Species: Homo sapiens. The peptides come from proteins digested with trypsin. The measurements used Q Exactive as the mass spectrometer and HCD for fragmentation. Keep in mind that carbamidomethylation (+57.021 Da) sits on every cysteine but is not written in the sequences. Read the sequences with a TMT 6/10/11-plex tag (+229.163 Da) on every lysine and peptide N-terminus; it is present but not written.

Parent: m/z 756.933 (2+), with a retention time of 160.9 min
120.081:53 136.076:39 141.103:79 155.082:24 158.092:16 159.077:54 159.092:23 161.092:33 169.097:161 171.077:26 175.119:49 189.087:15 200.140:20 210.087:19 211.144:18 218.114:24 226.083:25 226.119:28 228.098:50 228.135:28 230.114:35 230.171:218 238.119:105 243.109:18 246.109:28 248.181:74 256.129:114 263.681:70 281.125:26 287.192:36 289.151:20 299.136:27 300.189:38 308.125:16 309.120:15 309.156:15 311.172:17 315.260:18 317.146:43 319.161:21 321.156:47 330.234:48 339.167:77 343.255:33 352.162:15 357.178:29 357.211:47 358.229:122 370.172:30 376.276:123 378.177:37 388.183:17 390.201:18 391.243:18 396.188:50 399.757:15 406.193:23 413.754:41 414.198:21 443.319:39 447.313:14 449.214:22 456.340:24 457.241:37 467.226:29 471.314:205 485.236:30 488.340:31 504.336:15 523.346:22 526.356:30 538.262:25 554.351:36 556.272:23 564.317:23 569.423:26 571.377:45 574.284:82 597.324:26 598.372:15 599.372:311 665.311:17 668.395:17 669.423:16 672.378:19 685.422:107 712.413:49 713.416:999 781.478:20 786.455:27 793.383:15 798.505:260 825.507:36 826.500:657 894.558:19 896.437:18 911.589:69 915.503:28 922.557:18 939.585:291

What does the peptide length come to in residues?
14 residues.

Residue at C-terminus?
Alanine [A].

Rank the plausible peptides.
GALQNIIPASTGAA
Match confidence: 99%

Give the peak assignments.
713.42 b5 | 826.50 b6 | 599.37 b4 | 939.59 b7 | 798.51 a6 | 230.17 cleaved tag | 471.31 b3 | 169.10 PA internal | 358.23 b2 | 256.13 PAS internal | 685.42 a5 | 238.12 PAS-H2O internal | 574.28 y7 | 141.10 PA-CO internal | 911.59 a7 | 159.08 AS internal | 228.10 STG-H2O internal | 330.23 a2 | 571.38 a4 | 317.15 ASTG internal | 443.32 a3 | 287.19 b1 | 230.11 TGA internal | 161.09 y2 | 485.24 PASTGA internal | 357.18 PAST internal | 228.14 NI internal | 246.11 STG internal | 171.08 ST-H2O internal | 218.11 y3 | 556.27 y7-H2O | 406.19 y5 | 319.16 y4 | 414.20 PASTG internal | 200.14 NI-CO internal | 243.11 QN internal | 211.14 IP internal | 922.56 b7-NH3 | 388.18 y5-H2O | 189.09 ST internal

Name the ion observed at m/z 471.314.
Peak at m/z 471.314, assigned b3: the first 3 residues (GAL), charge 1+.

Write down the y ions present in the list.
y2, y3, y4, y5 and y7.